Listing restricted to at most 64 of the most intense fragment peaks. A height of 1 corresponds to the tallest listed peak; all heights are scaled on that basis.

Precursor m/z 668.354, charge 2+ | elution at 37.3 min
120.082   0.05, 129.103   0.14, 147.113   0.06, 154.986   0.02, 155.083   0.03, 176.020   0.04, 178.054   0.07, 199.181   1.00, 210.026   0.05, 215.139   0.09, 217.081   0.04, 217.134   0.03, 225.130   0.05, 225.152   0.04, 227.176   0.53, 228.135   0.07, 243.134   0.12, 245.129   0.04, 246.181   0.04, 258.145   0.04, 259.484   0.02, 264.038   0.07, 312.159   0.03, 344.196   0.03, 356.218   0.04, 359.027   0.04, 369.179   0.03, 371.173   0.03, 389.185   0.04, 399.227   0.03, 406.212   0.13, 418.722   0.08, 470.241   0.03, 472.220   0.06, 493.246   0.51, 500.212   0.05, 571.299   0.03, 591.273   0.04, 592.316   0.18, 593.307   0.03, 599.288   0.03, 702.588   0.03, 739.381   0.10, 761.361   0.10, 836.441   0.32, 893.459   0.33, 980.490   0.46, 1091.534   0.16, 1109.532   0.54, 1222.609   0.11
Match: ILESGPFVSC(+57.02)VK (0.99)
Elemental formula: C60H98N14O18S | Cleavages seen: 11 of 11 | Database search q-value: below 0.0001 | Precursor neutral mass: 1334.693 Da | Residues whose order the peaks leave open: none
Ion assignments: 120.082: immonium F | 129.103: y1-H2O | 147.113: y1 | 155.083: GP internal | 199.181: a2 | 215.139: LE-CO internal | 217.081: ES internal | 217.134: PF-CO internal | 227.176: b2 | 243.134: LE internal | 245.129: PF internal | 246.181: y2 | 344.196: PFV internal | 356.218: b3 | 389.185: y3-NH3 | 406.212: y3 | 418.722: y7 2+ | 493.246: y4 | 592.316: y5 | 739.381: y6 | 836.441: y7 | 893.459: y8 | 980.490: y9 | 1091.534: y10-H2O | 1109.532: y10 | 1222.609: y11

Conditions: In terms of species, the sample is from Homo sapiens. Conditions of this sample: material: conditioned medium; extract: GFP-trap immunoprecipitation after DTBP cross-linking. Digestion: trypsin. Acquisition: HCD on Q Exactive HF.